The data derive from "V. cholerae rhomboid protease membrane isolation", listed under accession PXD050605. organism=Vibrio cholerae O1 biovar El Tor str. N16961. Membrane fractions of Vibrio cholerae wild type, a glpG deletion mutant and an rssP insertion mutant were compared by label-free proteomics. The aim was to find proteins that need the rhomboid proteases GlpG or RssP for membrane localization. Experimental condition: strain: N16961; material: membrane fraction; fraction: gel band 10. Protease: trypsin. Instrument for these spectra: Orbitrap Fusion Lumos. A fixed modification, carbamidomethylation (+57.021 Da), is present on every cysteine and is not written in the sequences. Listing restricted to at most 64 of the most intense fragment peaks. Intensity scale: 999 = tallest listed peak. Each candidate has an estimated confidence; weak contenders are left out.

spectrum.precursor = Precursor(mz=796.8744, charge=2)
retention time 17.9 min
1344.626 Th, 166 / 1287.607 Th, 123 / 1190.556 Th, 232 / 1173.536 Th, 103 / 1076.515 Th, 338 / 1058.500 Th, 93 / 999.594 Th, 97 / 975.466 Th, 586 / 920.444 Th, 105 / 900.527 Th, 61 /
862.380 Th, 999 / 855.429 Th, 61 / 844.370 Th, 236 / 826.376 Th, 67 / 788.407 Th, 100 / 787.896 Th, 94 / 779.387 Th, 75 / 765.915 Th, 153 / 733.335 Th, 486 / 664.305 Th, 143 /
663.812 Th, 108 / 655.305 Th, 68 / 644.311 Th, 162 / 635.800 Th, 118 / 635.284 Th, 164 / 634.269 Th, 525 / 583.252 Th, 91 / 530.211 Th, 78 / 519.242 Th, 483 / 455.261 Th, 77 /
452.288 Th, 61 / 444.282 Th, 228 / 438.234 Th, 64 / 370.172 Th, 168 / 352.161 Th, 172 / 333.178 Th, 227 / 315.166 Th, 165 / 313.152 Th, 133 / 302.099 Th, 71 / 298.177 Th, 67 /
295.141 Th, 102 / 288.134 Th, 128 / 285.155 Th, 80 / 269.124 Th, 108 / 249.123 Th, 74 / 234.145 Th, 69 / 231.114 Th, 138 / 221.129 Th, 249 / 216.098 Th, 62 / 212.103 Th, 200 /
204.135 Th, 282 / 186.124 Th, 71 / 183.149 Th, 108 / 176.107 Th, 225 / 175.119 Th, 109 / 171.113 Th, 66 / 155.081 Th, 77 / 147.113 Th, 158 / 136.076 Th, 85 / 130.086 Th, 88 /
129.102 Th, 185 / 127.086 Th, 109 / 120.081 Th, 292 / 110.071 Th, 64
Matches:
1. FTGPNTIEVDGEEGK (0.99)
Formula: C68H105N17O27
Theoretical neutral mass: 1591.7366 Da
Precursor error: -1.5 ppm
Matched intensity: 75%
Bonds covered: 12 of 14
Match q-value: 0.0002
Observed mass: 1591.734 Da
Peak labels: y1 (147.11) | y2 (204.14) | y3 (333.18) | y5 (519.24) | y6 (634.27) | y7 (733.34) | y8 (862.38) | y9 (975.47) | y10 (1076.52) | y11 (1190.56) | y12 (1287.61) | y12^2+ (644.31) | y13 (1344.63) | b2 (249.12) | y1-H2O (129.10) | y1-NH3 (130.09) | y2-H2O (186.12) | y3-H2O (315.17) | y8-H2O (844.37) | y10-H2O (1058.50) | y11-NH3 (1173.54) | y12-NH3^2+ (635.80) | y13-H2O^2+ (663.81) | y13-NH3^2+ (664.31) | b2-H2O (231.11) | b3-H2O (288.13) | a2 (221.13) | int. GP-CO (127.09) | int. GP (155.08) | int. PN (212.10) | int. NT (216.10) | int. GPN (269.12) | int. PNT-H2O (295.14) | int. DGE (302.10) | int. PNT (313.15) | int. TGPN (370.17) | immonium F (120.08)